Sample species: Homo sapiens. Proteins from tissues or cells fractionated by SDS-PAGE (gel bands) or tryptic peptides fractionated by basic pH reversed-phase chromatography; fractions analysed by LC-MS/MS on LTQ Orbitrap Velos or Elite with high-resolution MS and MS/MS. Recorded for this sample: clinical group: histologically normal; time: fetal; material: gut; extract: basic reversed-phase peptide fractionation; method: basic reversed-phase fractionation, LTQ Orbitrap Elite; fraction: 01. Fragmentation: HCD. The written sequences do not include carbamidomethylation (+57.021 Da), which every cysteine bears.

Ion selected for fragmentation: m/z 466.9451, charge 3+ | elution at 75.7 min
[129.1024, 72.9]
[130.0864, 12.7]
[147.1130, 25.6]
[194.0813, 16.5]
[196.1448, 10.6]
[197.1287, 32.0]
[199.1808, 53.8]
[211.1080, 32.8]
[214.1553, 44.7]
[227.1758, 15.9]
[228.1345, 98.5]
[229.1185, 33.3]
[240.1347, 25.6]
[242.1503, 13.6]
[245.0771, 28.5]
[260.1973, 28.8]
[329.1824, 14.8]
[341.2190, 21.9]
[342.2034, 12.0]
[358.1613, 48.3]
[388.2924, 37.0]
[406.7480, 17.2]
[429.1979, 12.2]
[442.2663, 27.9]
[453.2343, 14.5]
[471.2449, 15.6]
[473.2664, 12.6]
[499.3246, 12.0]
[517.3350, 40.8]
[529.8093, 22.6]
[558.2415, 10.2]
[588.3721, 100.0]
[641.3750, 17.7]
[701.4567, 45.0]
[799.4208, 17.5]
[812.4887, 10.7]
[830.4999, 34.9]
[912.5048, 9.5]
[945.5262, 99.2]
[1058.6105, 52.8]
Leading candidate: VQILDELAEKLK
Confidence: 0.99
Mass error: +0.3 ppm
Matched intensity: 89%
Backbone bonds with an ion: 10 of 11
Observed mass: 1397.813 Da
Order taken from the database: V1-Q2
Peaks accounted for: 129.1024 y1-H2O | 130.0864 y1-NH3 | 147.1130 y1 | 199.1808 int. IL-CO | 211.1080 b2-NH3 | 214.1553 int. QI-CO | 227.1758 int. IL | 228.1345 b2 | 229.1185 int. LD | 242.1503 int. QI | 245.0771 int. DE | 260.1973 y2 | 329.1824 int. AEK | 341.2190 b3 | 342.2034 int. ILD | 358.1613 int. LDE | 388.2924 y3 | 406.7480 y7-H2O²⁺ | 429.1979 int. DELA | 442.2663 int. LAEK | 471.2449 int. ILDE | 473.2664 y8²⁺ | 499.3246 y4-H2O | 517.3350 y4 | 529.8093 y9²⁺ | 588.3721 y5 | 641.3750 y11-H2O²⁺ | 701.4567 y6 | 812.4887 y7-H2O | 830.4999 y7 | 945.5262 y8 | 1058.6105 y9